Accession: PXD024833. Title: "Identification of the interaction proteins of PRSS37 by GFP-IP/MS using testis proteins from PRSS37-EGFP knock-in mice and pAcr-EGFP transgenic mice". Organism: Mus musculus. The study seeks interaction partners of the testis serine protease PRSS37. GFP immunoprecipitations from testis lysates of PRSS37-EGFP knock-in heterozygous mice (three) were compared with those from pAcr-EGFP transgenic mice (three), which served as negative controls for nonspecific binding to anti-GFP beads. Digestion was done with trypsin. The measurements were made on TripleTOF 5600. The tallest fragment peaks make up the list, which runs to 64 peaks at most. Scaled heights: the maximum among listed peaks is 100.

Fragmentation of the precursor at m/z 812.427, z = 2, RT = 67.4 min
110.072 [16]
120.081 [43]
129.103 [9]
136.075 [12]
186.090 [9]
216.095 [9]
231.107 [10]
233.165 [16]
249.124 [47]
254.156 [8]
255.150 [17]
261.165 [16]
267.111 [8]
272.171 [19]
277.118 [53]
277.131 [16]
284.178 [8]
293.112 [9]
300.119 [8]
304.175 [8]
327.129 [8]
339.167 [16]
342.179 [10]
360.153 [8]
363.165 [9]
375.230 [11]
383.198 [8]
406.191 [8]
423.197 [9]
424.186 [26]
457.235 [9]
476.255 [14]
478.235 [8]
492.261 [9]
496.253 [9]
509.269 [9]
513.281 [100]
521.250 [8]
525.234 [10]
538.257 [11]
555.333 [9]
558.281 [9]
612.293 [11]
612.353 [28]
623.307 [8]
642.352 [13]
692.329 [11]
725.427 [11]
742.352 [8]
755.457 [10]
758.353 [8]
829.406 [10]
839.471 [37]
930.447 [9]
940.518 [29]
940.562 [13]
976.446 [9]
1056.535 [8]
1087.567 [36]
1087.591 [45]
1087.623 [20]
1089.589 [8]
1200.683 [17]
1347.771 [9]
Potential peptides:
- FEFIFTNLVPGSPR	very strong
Monoisotopic mass: 1622.8457 Da | Bonds covered: 9 of 13 | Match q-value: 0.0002 | Source protein: BBSome complex member BBS5 (Bbs5, Q9CZQ9) | Location: 106-119 | Order not shown by the fragments: F1-E2, P10-S12, P13-R14
Fragment ions: 120.081: imm F | 249.124: a2 | 255.150: y2-NH3 | 272.171: y2 | 277.118: b2 | 339.167: internal PGSP | 342.179: y3-NH3 | 363.165: internal FTN | 424.186: b3 | 496.253: y5-NH3 | 513.281: y5 | 612.353: y6 | 725.427: y7 | 839.471: y8 | 940.518: y9 | 1087.591: y10 | 1200.683: y11